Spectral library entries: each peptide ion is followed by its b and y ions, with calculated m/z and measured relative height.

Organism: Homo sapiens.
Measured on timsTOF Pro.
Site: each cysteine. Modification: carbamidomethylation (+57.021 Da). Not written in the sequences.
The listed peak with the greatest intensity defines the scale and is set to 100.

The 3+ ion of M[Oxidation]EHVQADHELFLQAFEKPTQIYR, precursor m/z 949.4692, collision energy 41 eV
mz:338.1823 ab:46 y2+
mz:414.1442 ab:33 b3+
mz:451.2664 ab:36 y3+
mz:453.2638 ab:54 y7++
mz:513.2126 ab:18 b4+
mz:547.2220 ab:42 b9++
mz:591.3193 ab:23 y9++
mz:603.7640 ab:49 b10++
mz:641.2712 ab:63 b5+
mz:677.2982 ab:36 b11++
mz:690.8671 ab:63 y11++
mz:712.3083 ab:36 b6+
mz:733.8403 ab:100 b12++
mz:747.4092 ab:53 y12++
mz:777.4254 ab:42 y6+
mz:797.8696 ab:50 b13++
mz:820.9434 ab:37 y13++
mz:827.3352 ab:63 b7+
mz:833.3881 ab:45 b14++
mz:905.5203 ab:45 y7+
mz:942.0067 ab:44 y15++
mz:964.3942 ab:30 b8+
mz:971.4436 ab:21 b16++
mz:1010.5362 ab:47 y16++
mz:1034.5629 ab:33 y8+
mz:1035.4911 ab:35 b17++
mz:1068.0497 ab:71 y17++
mz:1093.4368 ab:45 b9+
mz:1167.5975 ab:42 y19++
mz:1181.6313 ab:9 y9+
mz:1217.1317 ab:37 y20++
mz:1252.6685 ab:7 y10+
mz:1380.7271 ab:19 y11+

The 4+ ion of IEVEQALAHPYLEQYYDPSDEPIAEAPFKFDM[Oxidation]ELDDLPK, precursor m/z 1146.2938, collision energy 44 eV
mz:243.1339 ab:78 b2+
mz:244.1656 ab:33 y2+
mz:471.2449 ab:36 b4+
mz:599.3035 ab:58 b5+
mz:626.3220 ab:83 b11++
mz:670.3406 ab:67 b6+
mz:682.8641 ab:52 b12++
mz:747.3854 ab:59 b13++
mz:783.4247 ab:45 b7+
mz:805.8922 ab:83 y13++
mz:811.4147 ab:100 b14++
mz:841.4107 ab:71 y14++
mz:854.4618 ab:27 b8+
mz:991.5208 ab:13 b9+
mz:1031.9915 ab:61 b17++
mz:1046.5190 ab:78 y18++
mz:1260.5962 ab:54 y22++
mz:1318.1096 ab:43 y23++
mz:1399.6414 ab:46 y24++
mz:1481.1730 ab:41 y25++
mz:1493.7634 ab:16 b13+

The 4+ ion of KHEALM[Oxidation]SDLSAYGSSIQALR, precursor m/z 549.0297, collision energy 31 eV
mz:288.2030 ab:30 y2+
mz:290.1661 ab:36 b5++
mz:344.2110 ab:50 y6++
mz:359.2401 ab:18 y3+
mz:363.6838 ab:56 b6++
mz:395.2037 ab:25 b3+
mz:464.7133 ab:64 b8++
mz:466.2408 ab:6 b4+
mz:487.2987 ab:100 y4+
mz:521.2553 ab:32 b9++
mz:564.7713 ab:44 b10++
mz:579.3250 ab:60 b5+
mz:600.2899 ab:12 b11++
mz:600.3828 ab:83 y5+
mz:681.8215 ab:40 b12++
mz:687.4148 ab:24 y6+
mz:726.3604 ab:12 b6+
mz:774.4468 ab:14 y7+
mz:813.3923 ab:14 b7+
mz:831.4683 ab:59 y8+
mz:864.4352 ab:21 y16++
mz:928.4193 ab:23 b8+
mz:994.5316 ab:23 y9+
mz:1041.5034 ab:19 b9+
mz:1065.5687 ab:31 y10+
mz:1128.5354 ab:18 b10+
mz:1152.6007 ab:8 y11+
mz:1199.5725 ab:30 b11+

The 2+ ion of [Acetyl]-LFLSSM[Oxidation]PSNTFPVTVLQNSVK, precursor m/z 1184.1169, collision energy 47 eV
mz:333.2133 ab:65 y3+
mz:447.2562 ab:79 y4+
mz:575.3148 ab:39 y5+
mz:688.3988 ab:60 y6+
mz:834.4066 ab:65 b7+
mz:1332.7522 ab:100 y12+

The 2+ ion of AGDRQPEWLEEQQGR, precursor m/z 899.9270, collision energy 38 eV
mz:400.1939 ab:100 b4+
mz:528.2525 ab:31 b5+
mz:617.3002 ab:82 y5+
mz:746.3428 ab:64 y6+
mz:754.3478 ab:19 b7+
mz:940.4272 ab:14 b8+
mz:1045.5061 ab:74 y8+
mz:1271.6014 ab:27 y10+
mz:1399.6600 ab:14 y11+

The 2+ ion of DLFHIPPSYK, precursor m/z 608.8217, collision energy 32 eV
mz:397.2082 ab:37 y3+
mz:494.2609 ab:37 y4+
mz:513.2456 ab:42 b4+
mz:591.3137 ab:100 y5+
mz:626.3297 ab:35 b5+
mz:704.3978 ab:28 y6+
mz:820.4352 ab:25 b7+
mz:1070.5305 ab:13 b9+

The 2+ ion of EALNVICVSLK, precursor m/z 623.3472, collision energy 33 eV
mz:201.0870 ab:100 b2+
mz:260.1969 ab:47 y2+
mz:347.2289 ab:34 y3+
mz:428.2140 ab:44 b4+
mz:446.2973 ab:45 y4+
mz:527.2824 ab:55 b5+
mz:606.3279 ab:90 y5+
mz:640.3665 ab:8 b6+
mz:719.4120 ab:84 y6+
mz:818.4804 ab:93 y7+
mz:932.5234 ab:59 y8+
mz:1045.6074 ab:12 y9+

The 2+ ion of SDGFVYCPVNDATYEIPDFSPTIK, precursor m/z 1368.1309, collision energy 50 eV
mz:407.1561 ab:15 b4+
mz:458.2973 ab:57 y4+
mz:506.2245 ab:57 b5+
mz:545.3293 ab:47 y5+
mz:669.2878 ab:58 b6+
mz:692.3978 ab:100 y6+
mz:807.4247 ab:84 y7+
mz:829.3185 ab:49 b7+
mz:904.4775 ab:14 y8+
mz:1146.6041 ab:36 y10+
mz:1254.5095 ab:78 b11+

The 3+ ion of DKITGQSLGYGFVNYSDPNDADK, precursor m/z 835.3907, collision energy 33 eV
mz:244.1292 ab:50 b2+
mz:262.1397 ab:34 y2+
mz:330.1534 ab:60 y6++
mz:333.1768 ab:44 y3+
mz:357.2133 ab:56 b3+
mz:448.2038 ab:37 y4+
mz:450.7429 ab:40 b9++
mz:458.2609 ab:48 b4+
mz:512.7145 ab:67 y9++
mz:515.2824 ab:22 b5+
mz:560.7853 ab:51 b11++
mz:562.2467 ab:16 y5+
mz:569.7360 ab:48 y10++
mz:619.2702 ab:50 y11++
mz:634.3195 ab:85 b12++
mz:643.3409 ab:37 b6+
mz:659.2995 ab:68 y6+
mz:683.8537 ab:100 b13++
mz:730.3730 ab:35 b7+
mz:740.8752 ab:26 b14++
mz:774.3264 ab:40 y7+
mz:802.8468 ab:26 y14++
mz:822.4069 ab:82 b15++
mz:831.3575 ab:37 y15++
mz:843.4570 ab:33 b8+
mz:861.3585 ab:91 y8+
mz:900.4785 ab:43 b9+
mz:923.4363 ab:46 b17++
mz:931.4156 ab:29 y17++
mz:1023.9556 ab:34 y19++
mz:1024.4218 ab:28 y9+
mz:1063.5419 ab:32 b10+
mz:1074.4795 ab:39 y20++
mz:1120.5634 ab:31 b11+
mz:1138.4647 ab:100 y10+
mz:1237.5331 ab:39 y11+
mz:1267.6317 ab:40 b12+
mz:1366.7002 ab:30 b13+
mz:1384.6016 ab:7 y12+
mz:1441.6230 ab:7 y13+

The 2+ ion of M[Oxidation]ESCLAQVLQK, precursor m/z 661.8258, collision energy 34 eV
mz:275.1714 ab:56 y2+
mz:277.0853 ab:37 b2+
mz:364.1173 ab:89 b3+
mz:388.2554 ab:60 y3+
mz:487.3239 ab:100 y4+
mz:524.1479 ab:48 b4+
mz:615.3824 ab:84 y5+
mz:637.2320 ab:40 b5+
mz:686.4196 ab:54 y6+
mz:708.2691 ab:30 b6+
mz:799.5036 ab:22 y7+
mz:836.3277 ab:19 b7+
mz:935.3961 ab:41 b8+
mz:959.5342 ab:9 y8+
mz:1046.5663 ab:50 y9+
mz:1048.4802 ab:23 b9+